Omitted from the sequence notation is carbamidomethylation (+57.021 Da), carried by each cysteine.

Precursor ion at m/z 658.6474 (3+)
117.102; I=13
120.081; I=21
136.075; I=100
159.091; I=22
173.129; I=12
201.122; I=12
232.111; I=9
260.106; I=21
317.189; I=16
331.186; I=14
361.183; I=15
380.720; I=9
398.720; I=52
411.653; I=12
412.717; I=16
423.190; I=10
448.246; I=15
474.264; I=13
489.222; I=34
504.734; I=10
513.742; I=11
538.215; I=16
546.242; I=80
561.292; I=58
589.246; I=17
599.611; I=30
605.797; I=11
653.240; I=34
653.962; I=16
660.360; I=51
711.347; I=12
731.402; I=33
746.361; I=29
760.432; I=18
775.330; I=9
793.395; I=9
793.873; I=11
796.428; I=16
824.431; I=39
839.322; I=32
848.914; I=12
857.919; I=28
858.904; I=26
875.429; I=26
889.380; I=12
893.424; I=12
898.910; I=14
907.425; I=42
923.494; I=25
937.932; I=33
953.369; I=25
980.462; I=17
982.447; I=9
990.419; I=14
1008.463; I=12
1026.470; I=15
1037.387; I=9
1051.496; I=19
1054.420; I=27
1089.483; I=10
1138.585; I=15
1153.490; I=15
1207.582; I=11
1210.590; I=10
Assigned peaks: 489.222 y4; 546.242 y5 +G; 746.361 y7 +SL; 893.424 y8 +F; 980.462 y9 +S; 1051.496 y10 +A; 1207.582 y12 +GV; 793.395 y16^2; 857.919 y17^2 +E; 937.932 y18^2 +C; 260.106 b2 +VC; 848.914 y17-H2O^2; 232.111 a2; 120.081 Imm-F
Proposed sequence: VCEGLAHGVASFSLGPCGR, probability 0.99
PTMs: only the fixed ones
Theoretical neutral mass: 1972.9248 Da
Precursor error: -2.2 ppm
Share of listed intensity explained: 24%
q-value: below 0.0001
Protein: Azurocidin (AZU1, P20160)
Residues: 206-224
Protein's organism: Homo sapiens
Peptide ends: one end was not made by the enzyme

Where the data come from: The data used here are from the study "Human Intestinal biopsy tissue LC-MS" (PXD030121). Sample organism: Homo sapiens. Protein cleavage by trypsin. MS/MS on Orbitrap Exploris 480, fragmentation by HCD.